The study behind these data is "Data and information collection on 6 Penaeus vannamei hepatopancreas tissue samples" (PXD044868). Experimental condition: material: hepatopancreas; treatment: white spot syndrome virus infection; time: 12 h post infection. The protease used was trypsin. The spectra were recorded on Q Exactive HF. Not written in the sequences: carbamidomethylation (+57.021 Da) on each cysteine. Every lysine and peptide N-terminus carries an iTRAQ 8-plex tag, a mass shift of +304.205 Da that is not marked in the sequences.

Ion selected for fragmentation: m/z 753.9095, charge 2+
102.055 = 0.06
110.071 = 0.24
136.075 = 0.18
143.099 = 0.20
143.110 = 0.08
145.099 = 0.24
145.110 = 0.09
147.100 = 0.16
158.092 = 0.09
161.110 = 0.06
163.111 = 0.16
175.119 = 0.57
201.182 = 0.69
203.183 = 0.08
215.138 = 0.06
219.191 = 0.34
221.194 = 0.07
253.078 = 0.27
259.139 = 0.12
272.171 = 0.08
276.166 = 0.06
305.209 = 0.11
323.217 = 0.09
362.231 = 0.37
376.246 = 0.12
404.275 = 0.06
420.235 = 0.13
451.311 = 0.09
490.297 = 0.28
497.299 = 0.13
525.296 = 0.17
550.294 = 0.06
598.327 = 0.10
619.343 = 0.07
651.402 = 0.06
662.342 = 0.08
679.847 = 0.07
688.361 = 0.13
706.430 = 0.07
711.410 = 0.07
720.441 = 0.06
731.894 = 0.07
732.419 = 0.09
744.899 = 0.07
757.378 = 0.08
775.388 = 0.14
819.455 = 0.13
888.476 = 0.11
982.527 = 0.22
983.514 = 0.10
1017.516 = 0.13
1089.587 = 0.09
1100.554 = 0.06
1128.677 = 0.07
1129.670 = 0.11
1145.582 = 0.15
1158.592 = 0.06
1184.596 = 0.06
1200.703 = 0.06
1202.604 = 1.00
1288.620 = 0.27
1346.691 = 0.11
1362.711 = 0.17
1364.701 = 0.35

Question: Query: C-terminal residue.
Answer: Arginine (R).

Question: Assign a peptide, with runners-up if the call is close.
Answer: GYYSLETLTR - very high, 99%

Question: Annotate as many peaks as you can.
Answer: y_1 175.12, y_2 276.17, y_4 490.30, y_5 619.34, y_6 732.42, y_7 819.46, y_8 982.53, y_9 1145.58, b_1 362.23, b_2 525.30, b_3 688.36, b_4 775.39, b_5 888.48, b_6 1017.52, y_1-17 158.09, y_2-17 259.14, b_4-18 757.38, b_7-18 1100.55, a_2 497.30, parent-18(2+) 744.90, imm E 102.06, imm Y 136.08

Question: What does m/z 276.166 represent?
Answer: The signal at m/z 276.166 is annotated y_2: the last 2 residues (TR), charge 1+.

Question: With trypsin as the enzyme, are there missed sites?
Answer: The peptide contains none.

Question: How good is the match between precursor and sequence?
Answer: Calculation gives m/z 753.9089, hence an error of +0.8 ppm.